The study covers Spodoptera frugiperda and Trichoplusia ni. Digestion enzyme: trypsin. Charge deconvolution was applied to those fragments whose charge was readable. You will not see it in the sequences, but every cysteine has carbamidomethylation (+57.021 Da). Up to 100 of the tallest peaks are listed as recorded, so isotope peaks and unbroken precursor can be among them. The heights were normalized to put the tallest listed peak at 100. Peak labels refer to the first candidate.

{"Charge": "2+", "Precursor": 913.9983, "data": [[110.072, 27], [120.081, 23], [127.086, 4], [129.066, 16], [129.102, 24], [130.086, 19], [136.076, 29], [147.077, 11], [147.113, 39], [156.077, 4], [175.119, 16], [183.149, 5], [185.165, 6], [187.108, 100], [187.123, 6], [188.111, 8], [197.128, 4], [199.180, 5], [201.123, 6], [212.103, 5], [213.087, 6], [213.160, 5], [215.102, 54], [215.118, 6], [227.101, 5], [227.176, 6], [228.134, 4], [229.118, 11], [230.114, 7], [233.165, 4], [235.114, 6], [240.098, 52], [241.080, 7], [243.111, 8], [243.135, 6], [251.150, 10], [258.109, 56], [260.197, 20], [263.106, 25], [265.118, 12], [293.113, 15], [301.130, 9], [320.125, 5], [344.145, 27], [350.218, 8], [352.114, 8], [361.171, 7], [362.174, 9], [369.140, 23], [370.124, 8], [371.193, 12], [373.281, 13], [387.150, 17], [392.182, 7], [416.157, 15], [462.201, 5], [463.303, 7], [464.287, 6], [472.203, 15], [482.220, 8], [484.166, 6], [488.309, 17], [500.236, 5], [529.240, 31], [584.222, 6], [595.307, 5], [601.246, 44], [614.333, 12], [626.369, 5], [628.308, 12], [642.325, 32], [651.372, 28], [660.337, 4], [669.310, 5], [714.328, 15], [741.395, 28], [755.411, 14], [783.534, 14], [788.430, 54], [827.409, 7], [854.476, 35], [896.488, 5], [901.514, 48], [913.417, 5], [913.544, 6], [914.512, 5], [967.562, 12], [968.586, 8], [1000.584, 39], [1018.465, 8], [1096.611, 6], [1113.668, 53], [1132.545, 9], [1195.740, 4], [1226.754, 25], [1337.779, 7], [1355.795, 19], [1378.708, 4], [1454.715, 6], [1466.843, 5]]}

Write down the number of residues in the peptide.
Residue count: 15.

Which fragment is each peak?
  147.113 y1 +K
  260.197 y2 +L
  373.281 y3 +L
  488.309 y4 +D
  651.372 y5 +Y
  788.430 y6 +H
  901.514 y7 +I
  1000.584 y8 +V
  1113.668 y9 +L
  1226.754 y10 +I
  1355.795 y11 +E
  215.102 b2 +DV
  344.145 b3 +E
  472.203 b4 +Q
  601.246 b5 +E
  714.328 b6 +I
  827.409 b7 +L
  1454.715 b12
  129.102 y1-H2O
  130.086 y1-NH3
  1337.779 y11-H2O
  584.222 b5-NH3
  187.108 a2
  185.165 internal LV-CO
  199.180 internal IL-CO
  201.123 internal VE-CO
  213.160 internal LV
  227.176 internal IL
  229.118 internal VE
  230.114 internal EQ-CO
  240.098 internal EQ-H2O
  243.135 internal EI
  251.150 internal IH
  258.109 internal EQ
  301.130 internal HY
  350.218 internal VIH
  369.140 internal EQE-H2O
  371.193 internal QEI
  387.150 internal EQE
  392.182 internal YDL
  416.157 internal HYD
  463.303 internal LVIH
  500.236 internal EQEI
  529.240 internal IHYD
  110.072 imm. H
  136.076 imm. Y
  188.111 a2 M+1

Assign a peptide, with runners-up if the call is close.
DVEQEILVIHYDLLK, 99%

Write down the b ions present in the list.
b2, b3, b4, b5, b6, b7 and b12.